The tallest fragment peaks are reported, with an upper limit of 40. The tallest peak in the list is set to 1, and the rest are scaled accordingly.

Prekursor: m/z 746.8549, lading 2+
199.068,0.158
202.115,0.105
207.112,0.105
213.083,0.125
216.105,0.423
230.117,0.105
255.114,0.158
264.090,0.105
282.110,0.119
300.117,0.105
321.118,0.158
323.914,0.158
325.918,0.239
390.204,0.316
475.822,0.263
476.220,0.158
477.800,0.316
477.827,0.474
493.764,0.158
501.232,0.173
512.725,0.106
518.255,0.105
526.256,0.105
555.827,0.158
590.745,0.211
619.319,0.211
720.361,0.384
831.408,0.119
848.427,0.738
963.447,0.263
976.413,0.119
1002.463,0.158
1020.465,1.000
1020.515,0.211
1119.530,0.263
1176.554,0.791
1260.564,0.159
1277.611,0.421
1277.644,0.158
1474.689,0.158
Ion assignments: 390.204 [y3 +NTR] | 619.319 [y5 +TQ] | 720.361 [y6 +T] | 848.427 [y7 +Q] | 963.447 [y8 +D] | 1020.465 [y9 +G] | 1119.530 [y10 +V] | 1176.554 [y11 +G] | 1277.611 [y12 +T] | 501.232 [y4-NH3] | 831.408 [y7-NH3] | 1002.463 [y9-H2O] | 1260.564 [y12-NH3] | 199.068 [b2-NH3] | 300.117 [b3-NH3]
Top hit: SQTGVGDQTTQNTR - 0.99
Elemental formula: C57H97N21O26
Calculated monoisotopic mass: 1491.6914 Da
Cleavages seen: 9 of 13
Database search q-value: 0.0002
Protein match: Exocyst complex component 4 (Exoc4, O35382)
Organism: Mus musculus
Residues the ladder does not order: S1-Q2, T10-Q11, N12-R14

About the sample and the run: Biological source: Mus musculus. The sample: material: testis; genotype: pAcr-EGFP transgenic; extract: anti-GFP immunoprecipitation. The peptides result from digestion with trypsin. Measurements were performed with TripleTOF 5600 as the instrument.